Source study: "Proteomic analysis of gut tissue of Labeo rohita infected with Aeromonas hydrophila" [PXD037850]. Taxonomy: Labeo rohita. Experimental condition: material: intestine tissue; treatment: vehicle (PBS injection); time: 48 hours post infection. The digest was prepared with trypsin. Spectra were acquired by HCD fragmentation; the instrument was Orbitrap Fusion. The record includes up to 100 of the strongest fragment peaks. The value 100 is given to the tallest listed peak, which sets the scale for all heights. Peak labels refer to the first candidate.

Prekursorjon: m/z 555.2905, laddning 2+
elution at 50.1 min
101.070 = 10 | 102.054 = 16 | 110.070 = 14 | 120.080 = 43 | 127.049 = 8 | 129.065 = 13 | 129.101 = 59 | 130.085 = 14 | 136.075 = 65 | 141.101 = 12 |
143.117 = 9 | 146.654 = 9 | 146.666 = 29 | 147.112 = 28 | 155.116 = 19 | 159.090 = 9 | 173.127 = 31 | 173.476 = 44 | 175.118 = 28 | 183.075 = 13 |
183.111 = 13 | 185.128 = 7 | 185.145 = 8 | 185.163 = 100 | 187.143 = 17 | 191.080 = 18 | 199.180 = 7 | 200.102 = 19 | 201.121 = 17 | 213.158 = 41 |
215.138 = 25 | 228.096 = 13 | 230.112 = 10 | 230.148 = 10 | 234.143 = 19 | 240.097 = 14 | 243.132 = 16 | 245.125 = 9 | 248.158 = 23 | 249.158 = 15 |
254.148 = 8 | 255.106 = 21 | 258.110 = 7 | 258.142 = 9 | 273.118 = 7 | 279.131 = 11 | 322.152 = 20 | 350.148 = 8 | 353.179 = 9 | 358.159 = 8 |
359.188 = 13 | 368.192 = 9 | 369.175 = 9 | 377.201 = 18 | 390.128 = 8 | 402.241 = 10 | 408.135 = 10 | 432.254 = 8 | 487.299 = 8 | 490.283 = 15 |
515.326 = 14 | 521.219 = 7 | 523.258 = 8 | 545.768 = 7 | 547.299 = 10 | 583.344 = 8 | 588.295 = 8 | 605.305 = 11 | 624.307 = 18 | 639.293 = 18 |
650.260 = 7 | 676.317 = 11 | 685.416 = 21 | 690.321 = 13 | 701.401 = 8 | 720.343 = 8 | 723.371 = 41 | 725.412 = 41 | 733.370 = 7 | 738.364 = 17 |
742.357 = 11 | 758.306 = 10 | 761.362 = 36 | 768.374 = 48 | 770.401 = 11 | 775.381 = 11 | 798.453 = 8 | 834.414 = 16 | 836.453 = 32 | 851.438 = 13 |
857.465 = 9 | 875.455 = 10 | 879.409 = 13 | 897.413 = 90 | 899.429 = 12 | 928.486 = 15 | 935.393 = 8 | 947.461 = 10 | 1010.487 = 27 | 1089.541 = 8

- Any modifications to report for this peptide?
  No, none.

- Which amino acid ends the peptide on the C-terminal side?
  Lysine, K.

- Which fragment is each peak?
  y1 +K 147.112, y2 +T 248.158, y3 +E 377.201, y4 +I 490.283, y5 +D 605.305, y6 +Y 768.374, y7 +E 897.413, y8 +L 1010.487, b2 +VL 213.158, b6 733.370, y1-H2O 129.101, y1-NH3 130.085, y2-H2O 230.148, y3-H2O 359.188, y7-H2O 879.409, a2 185.163, int(DIE) 358.159, int(EYD-H2O) 390.128, int(EYD) 408.135, int(LEYD) 521.219, imm E 102.054, imm Y 136.075

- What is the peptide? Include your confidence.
  1) VLEYDIETK (99%)

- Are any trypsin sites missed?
  Missed sites: 0.

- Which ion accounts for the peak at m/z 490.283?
  m/z 490.283 is identified as y4, representing the last 4 residues (IETK), charge 1+.